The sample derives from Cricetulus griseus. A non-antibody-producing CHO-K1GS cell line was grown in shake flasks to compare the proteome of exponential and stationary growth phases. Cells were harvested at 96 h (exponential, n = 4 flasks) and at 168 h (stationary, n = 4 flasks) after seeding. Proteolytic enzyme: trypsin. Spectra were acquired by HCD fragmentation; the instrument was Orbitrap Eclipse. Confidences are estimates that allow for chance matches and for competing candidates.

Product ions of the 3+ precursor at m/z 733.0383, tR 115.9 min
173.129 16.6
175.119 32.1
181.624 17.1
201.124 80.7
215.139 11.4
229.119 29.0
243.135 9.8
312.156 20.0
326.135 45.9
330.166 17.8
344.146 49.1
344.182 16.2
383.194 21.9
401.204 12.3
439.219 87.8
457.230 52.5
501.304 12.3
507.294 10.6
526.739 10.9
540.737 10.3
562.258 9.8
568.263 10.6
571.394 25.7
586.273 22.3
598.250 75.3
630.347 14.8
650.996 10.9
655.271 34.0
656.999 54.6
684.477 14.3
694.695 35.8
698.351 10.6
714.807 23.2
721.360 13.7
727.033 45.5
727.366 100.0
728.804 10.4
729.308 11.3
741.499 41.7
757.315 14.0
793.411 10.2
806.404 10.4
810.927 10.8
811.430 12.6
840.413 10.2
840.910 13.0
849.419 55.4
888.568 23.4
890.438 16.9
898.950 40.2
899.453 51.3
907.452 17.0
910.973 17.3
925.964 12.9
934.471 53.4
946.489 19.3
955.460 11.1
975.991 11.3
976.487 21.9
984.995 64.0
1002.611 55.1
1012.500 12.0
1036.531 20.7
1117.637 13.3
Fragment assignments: 175.119 is y(1) | 571.394 is y(5) | 684.477 is y(6) | 741.499 is y(7) | 888.568 is y(8) | 1002.611 is y(9) | 849.419 is y(16)^2+ | 898.950 is y(17)^2+ | 934.471 is y(18)^2+ | 984.995 is y(19)^2+ | 656.999 is y(19)^3+ | 694.695 is y(20)^3+ | 229.119 is b(2) | 330.166 is b(3) | 401.204 is b(4) | 840.413 is y(16)-H2O^2+ | 840.910 is y(16)-NH3^2+ | 890.438 is y(17)-NH3^2+ | 925.964 is y(18)-NH3^2+ | 975.991 is y(19)-H2O^2+ | 976.487 is y(19)-NH3^2+ | 312.156 is b(3)-H2O | 383.194 is b(4)-H2O | 201.124 is a(2) | 727.033 is precursor-H2O^3+ | 727.366 is precursor-NH3^3+ | 215.139 is int(LT) | 899.453 is y(17)^2+ 13C
First choice: DLTAVSNNAGVDNFGLGLLLR + a calcium ion in place of two protons (+37.947 Da) (site open) (90%)
Precursor neutral mass: 2196.093 Da